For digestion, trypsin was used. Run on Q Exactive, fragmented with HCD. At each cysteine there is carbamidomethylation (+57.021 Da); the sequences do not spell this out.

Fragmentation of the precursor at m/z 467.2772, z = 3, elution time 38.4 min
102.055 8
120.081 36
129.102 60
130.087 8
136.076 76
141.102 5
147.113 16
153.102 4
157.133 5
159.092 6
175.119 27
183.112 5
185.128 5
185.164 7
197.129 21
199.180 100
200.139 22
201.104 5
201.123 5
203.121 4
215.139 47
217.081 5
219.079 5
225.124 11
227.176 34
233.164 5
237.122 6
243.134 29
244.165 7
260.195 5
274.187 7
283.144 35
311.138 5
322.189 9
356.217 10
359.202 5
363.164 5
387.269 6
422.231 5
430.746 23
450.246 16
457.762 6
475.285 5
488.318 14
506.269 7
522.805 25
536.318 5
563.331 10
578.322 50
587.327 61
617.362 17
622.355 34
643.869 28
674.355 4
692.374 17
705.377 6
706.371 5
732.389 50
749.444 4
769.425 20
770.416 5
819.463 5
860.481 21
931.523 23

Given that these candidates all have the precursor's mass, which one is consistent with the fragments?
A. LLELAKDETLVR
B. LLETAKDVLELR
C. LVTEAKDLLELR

Best fit: A
For the b and y ions, the match counts are 14 for A, 6 for B and 2 for C.

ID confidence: 99%
Interpreted peaks:
175.119,y1 +R
274.187,y2 +V
387.269,y3 +L
488.318,y4 +T
617.362,y5 +E
732.389,y6 +D
860.481,y7 +K
430.746,y7^2+
931.523,y8 +A
522.805,y9^2+ +L
587.327,y10^2+ +E
643.869,y11^2+ +L
227.176,b2 +LL
356.217,b3 +E
422.231,y7-NH3^2+
578.322,y10-H2O^2+
199.180,a2
157.133,internal-LA-CO
185.128,internal-LA
197.129,internal-TL-H2O
200.139,internal-AK
215.139,internal-TL
225.124,internal-LE-H2O
243.134,internal-LE
102.055,immonium E